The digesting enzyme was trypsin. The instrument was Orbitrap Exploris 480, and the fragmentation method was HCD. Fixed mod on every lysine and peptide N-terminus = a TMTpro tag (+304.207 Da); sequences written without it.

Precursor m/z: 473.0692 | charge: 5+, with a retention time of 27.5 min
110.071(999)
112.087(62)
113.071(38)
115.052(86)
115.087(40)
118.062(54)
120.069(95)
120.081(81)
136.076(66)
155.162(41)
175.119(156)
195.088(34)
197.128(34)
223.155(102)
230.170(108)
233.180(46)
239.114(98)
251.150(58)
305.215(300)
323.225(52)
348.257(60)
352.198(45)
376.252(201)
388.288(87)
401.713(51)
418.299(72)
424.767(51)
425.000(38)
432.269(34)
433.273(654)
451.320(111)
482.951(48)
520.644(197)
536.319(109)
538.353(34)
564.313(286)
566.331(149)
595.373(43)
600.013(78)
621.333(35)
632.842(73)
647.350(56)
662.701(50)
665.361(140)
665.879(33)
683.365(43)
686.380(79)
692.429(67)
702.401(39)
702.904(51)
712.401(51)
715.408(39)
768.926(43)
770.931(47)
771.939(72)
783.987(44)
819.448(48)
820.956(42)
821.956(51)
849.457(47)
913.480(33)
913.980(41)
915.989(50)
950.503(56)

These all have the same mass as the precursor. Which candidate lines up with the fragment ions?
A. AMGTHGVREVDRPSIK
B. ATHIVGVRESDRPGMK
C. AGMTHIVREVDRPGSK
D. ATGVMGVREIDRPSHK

C
For the b and y ions, the match counts are 9 for A, 3 for B, 15 for C and 3 for D.

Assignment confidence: almost certain, 99%
Identified fragments:
  110.071 Imm-H
  112.087 Imm-R-NH3
  223.155 internal-HI-CO
  239.114 internal-TH
  251.150 internal-HI
  305.215 cleaved tag
  348.257 a1+
  352.198 internal-THI
  376.252 b1+
  401.713 b5++
  424.767 y5++
  433.273 b2+
  451.320 y1+
  482.951 y10+++
  520.644 y11+++
  536.319 a3+
  538.353 y2+
  564.313 b3+
  566.331 y12+++
  595.373 y3+
  600.013 y13+++
  647.350 b4-H2O+
  662.701 y15+++
  665.361 b4+
  665.879 y9-NH3++
  692.429 y4+
  715.408 y10-NH3++